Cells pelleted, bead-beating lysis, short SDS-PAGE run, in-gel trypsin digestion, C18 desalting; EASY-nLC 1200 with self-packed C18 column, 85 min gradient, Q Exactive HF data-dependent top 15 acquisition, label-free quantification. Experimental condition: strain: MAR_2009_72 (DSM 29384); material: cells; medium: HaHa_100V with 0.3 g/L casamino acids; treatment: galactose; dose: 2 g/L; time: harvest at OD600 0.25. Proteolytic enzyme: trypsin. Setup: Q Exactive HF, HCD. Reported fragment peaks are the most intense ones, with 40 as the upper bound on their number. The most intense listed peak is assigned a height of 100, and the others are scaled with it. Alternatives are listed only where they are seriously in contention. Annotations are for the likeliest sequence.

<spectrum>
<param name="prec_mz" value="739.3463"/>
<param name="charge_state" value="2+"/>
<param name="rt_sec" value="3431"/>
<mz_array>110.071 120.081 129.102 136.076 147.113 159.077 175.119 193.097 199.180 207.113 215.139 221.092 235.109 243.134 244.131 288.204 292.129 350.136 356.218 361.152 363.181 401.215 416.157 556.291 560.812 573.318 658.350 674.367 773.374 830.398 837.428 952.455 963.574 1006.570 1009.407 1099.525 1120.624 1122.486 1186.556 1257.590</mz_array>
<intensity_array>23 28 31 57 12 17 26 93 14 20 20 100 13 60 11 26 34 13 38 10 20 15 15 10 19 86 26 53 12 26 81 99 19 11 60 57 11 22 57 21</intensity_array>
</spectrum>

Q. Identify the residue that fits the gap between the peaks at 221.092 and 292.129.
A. The interval measures 71.037 and matches alanine (A), residue mass 71.037.

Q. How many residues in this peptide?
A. 13 residues long.

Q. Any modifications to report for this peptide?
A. No modification to report.

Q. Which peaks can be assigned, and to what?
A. 120.081 immonium F | 136.076 immonium Y | 159.077 internal-AS | 175.119 y_1 | 193.097 a_2 | 207.113 internal-YA-CO | 221.092 b_2 | 235.109 internal-YA | 292.129 b_3 | 350.136 internal-SFD | 361.152 b_4-H2O | 363.181 y_3 | 556.291 y_5-NH3 | 573.318 y_5 | 674.367 y_6 | 837.428 y_7 | 952.455 y_8 | 1099.525 y_9 | 1186.556 y_10 | 1257.590 y_11

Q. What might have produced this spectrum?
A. GYASFDYTPIGMR
ID confidence: very strong, 99%